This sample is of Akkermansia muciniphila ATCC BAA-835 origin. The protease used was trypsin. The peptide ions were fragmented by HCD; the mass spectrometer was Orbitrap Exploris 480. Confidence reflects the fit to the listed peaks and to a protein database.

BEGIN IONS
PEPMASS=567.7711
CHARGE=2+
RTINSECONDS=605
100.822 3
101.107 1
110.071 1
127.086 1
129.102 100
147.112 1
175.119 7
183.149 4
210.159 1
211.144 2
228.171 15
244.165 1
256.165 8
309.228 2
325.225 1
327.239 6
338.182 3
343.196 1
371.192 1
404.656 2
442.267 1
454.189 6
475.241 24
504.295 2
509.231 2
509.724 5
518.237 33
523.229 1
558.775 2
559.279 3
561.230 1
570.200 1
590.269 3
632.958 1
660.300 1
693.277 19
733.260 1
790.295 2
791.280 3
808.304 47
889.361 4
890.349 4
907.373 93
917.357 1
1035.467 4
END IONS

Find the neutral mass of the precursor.
1133.528 Da, found by subtracting 1.00728 from the m/z and multiplying the difference by 2.

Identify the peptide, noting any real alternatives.
1. VKVDCDHYR (very strong, 99%)

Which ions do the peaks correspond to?
K immonium at 101.107 | H immonium at 110.071 | y1 at 175.119 | b2-H2O at 210.159 | b2-NH3 at 211.144 | b2 at 228.171 | b3-H2O at 309.228 | b3 at 327.239 | y2 at 338.182 | KVD internal at 343.196 | y6++ at 404.656 | b4 at 442.267 | y7++ at 454.189 | y3 at 475.241 | y8-H2O++ at 509.231 | y8-NH3++ at 509.724 | y8++ at 518.237 | y4 at 590.269 | b6 at 660.300 | y5 at 693.277 | y6-H2O at 790.295 | y6-NH3 at 791.280 | y6 at 808.304 | y7-H2O at 889.361 | y7-NH3 at 890.349 | y7 at 907.373 | y8 at 1035.467

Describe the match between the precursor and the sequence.
Since the calculated m/z is 567.7717, the error works out to -1.0 ppm.

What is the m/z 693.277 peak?
The signal at m/z 693.277 corresponds to y5, namely the last 5 residues (CDHYR), charge 1+.

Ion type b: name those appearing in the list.
b2, b3, b4 and b6.